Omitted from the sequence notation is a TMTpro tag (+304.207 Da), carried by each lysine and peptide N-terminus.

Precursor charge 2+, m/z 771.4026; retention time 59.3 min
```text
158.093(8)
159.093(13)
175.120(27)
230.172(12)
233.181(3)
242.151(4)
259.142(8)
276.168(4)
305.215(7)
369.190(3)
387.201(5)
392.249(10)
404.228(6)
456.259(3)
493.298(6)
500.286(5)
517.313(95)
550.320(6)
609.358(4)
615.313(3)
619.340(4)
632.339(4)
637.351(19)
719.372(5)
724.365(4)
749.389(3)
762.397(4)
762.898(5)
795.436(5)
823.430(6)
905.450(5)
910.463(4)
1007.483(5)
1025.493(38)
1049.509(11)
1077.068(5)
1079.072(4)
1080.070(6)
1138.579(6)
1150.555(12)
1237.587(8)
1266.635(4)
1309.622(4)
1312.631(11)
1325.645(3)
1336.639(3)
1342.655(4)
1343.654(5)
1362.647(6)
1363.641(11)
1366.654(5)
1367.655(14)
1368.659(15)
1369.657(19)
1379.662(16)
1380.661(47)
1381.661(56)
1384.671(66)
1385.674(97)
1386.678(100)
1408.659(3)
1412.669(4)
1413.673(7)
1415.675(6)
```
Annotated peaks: 175.120 y1 | 276.168 y2 | 404.228 y3 | 517.313 y4 | 632.339 y5 | 719.372 y6 | 905.450 y7 | 1049.509 y9 | 1150.555 y10 | 392.249 b1 | 493.298 b2 | 550.320 b3 | 637.351 b4 | 823.430 b5 | 910.463 b6 | 1025.493 b7 | 1138.579 b8 | 1266.635 b9 | 158.093 y1-NH3 | 259.142 y2-NH3 | 387.201 y3-NH3 | 500.286 y4-NH3 | 615.313 y5-NH3 | 619.340 b4-H2O | 1007.483 b7-H2O | 609.358 a4 | 795.436 a5 | 762.397 prec-H2O^2 | 159.093 imm W | 305.215 whole tag | 762.898 prec-H2O^2 13C
Top candidate: STGSWSDLQTR
ID confidence: 99%
Modifications: only the fixed ones
Elemental formula: C59[13C]7H105N17[15N]2O23
Precursor error: +6.5 ppm
Backbone bonds with an ion: 10 of 10
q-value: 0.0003

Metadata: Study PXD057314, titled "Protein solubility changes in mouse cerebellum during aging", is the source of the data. The origin of the sample is Mus musculus. Sample conditions: run type: fraction series; material: cerebellum; fraction: 64. Protease: trypsin. Tandem mass spectra were obtained on Orbitrap Exploris 480 by means of HCD fragmentation.